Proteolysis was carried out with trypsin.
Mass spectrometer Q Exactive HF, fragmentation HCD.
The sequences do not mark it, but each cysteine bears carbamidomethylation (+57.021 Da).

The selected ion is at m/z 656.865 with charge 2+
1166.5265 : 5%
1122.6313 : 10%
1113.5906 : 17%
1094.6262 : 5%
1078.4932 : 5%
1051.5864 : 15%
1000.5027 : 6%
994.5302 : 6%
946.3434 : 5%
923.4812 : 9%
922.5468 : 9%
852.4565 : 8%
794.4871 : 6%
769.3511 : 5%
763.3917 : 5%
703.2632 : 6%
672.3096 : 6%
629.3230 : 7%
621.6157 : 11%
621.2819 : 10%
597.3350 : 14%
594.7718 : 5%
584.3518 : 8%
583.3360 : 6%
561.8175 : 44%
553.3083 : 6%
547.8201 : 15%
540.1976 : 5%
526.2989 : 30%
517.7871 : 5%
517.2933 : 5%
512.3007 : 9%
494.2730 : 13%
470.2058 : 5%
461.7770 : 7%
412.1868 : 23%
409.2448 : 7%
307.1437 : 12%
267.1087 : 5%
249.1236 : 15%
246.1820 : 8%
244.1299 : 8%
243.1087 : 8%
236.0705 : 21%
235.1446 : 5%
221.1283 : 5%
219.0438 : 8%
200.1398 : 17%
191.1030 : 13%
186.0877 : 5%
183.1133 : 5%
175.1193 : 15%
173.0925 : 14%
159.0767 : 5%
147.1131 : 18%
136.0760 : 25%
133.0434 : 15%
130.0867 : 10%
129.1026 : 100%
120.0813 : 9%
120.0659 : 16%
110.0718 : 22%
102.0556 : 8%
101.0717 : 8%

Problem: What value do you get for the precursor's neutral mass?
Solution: Neutral mass = 2 × (m/z − 1.00728) = 1311.715 Da.

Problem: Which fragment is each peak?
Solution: 561.8175 = b10++, 526.2989 = b9++, 1113.5906 = y10, 200.1398 = b2, 120.0659 = y1, 1051.5864 = b9, 597.3350 = b11++, 173.0925 = y2-H2O, 191.1030 = y2, 1122.6313 = b10, 922.5468 = b8, 102.0556 = y1-H2O, 101.0717 = Q immonium, 584.3518 = b5, 244.1299 = y3-H2O, 461.7770 = b8++, 1000.5027 = y9, 794.4871 = b7, 553.3083 = b10-NH3++, 517.7871 = b9-NH3++, 1094.6262 = a10, 517.2933 = b9-H2O++, 183.1133 = b2-NH3

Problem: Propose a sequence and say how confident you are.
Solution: AKLDRPIQEAAT [99%]

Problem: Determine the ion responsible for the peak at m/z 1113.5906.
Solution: m/z 1113.5906 represents y10, namely the last 10 residues (LDRPIQEAAT), charge 1+.